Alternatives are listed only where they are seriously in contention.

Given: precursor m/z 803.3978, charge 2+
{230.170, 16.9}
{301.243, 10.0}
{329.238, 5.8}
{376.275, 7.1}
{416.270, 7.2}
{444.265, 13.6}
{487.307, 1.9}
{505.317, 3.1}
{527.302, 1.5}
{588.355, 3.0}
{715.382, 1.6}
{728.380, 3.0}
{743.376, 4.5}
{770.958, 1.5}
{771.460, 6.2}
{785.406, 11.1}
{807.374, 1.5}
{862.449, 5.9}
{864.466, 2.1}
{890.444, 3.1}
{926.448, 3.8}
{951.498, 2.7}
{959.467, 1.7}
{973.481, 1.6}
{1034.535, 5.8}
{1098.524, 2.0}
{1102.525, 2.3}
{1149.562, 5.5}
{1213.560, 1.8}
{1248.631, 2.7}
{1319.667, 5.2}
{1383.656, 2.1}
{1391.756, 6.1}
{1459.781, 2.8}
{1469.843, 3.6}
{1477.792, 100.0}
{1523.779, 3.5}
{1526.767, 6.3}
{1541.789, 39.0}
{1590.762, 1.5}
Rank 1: [TMT6plex]-VDM[Oxidation]SEFM[Oxidation]EK[TMT6plex] (prob. 0.99)
Modifications: a TMT 6/10/11-plex tag on the N-terminus, oxidation on M3, oxidation on M7 and a TMT 6/10/11-plex tag on K9
Calculated monoisotopic mass: 1604.7832 Da
Error: -1.3 ppm
Explained intensity: 28%
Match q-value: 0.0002
From protein: ATP-dependent Clp protease ATP-binding subunit ClpC (clpC, Q99W78)
Residues: 572-580
Taxon: Staphylococcus aureus
Marked peaks:
  230.170 intact tag
  301.243 a1
  329.238 b1
  376.275 y1
  416.270 a2
  444.265 b2
  487.307 y2-H2O
  505.317 y2
  527.302 b3-CH4SO
  588.355 y3-CH4SO
  743.376 b5-CH4SO
  807.374 b5
  864.466 y5-CH4SO
  890.444 b6-CH4SO
  951.498 y6-CH4SO
  1213.560 y8-CH4SO

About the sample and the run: Sample: Staphylococcus aureus. Experimental condition: tmt mix: ticagrelor doses and temperatures (2D thermal proteome profiling). The protease here was trypsin. Acquisition was done on Q Exactive.